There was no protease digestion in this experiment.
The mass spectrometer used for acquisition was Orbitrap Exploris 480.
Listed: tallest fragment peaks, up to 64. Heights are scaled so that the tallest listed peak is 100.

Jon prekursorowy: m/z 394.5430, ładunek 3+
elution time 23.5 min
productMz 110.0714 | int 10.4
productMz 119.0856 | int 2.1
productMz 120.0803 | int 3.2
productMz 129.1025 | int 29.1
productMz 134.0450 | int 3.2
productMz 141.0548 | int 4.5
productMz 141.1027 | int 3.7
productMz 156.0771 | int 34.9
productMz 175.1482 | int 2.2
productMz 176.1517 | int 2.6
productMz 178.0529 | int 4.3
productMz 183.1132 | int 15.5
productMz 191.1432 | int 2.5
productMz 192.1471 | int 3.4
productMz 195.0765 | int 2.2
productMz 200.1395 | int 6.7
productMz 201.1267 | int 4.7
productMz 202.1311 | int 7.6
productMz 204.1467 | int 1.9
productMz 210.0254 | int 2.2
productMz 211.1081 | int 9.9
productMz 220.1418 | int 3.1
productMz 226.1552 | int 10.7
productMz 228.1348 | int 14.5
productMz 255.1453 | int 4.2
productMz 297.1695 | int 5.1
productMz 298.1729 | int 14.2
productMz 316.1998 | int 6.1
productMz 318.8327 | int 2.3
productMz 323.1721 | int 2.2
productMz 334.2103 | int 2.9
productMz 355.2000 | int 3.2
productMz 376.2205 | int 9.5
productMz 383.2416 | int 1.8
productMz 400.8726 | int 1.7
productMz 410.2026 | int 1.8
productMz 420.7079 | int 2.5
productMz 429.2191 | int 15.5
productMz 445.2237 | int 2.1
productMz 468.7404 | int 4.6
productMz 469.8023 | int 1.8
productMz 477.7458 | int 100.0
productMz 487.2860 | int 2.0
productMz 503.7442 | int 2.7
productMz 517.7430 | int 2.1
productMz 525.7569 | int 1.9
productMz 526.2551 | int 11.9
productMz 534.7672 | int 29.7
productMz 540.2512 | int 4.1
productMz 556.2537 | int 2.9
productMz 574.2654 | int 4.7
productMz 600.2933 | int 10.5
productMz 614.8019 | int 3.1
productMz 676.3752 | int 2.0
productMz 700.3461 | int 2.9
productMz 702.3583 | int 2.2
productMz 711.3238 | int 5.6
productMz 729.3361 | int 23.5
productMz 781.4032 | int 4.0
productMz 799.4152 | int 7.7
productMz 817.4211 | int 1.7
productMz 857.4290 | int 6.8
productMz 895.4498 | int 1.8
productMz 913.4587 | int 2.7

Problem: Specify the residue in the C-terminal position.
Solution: That is histidine (H).

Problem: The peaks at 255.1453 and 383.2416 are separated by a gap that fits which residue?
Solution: The spacing comes out at 128.0963. That corresponds to lysine (K), residue mass 128.0950.

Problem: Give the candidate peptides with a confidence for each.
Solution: INPKEGC[Carbamidomethyl]KVH, confident, 99%

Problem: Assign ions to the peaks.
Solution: y(1) at 156.0771 | y(2) at 255.1453 | y(3) at 383.2416 | y(5) at 600.2933 | y(6) at 729.3361 | y(7) at 857.4290 | y(7) 2+ at 429.2191 | y(8) 2+ at 477.7458 | y(8) 3+ at 318.8327 | y(9) 2+ at 534.7672 | b(2) at 228.1348 | y(6)-H2O at 711.3238 | y(7)-NH3 2+ at 420.7079 | y(8)-H2O 2+ at 468.7404 | y(9)-H2O 2+ at 525.7569 | y(9)-NH3 2+ at 526.2551 | b(2)-NH3 at 211.1081 | a(2) at 200.1395 | int PK at 226.1552 | int PKE at 355.2000 | int GC[Carbamidomethyl]KV at 445.2237 | int PKEGC[Carbamidomethyl]K at 700.3461 | H immonium at 110.0714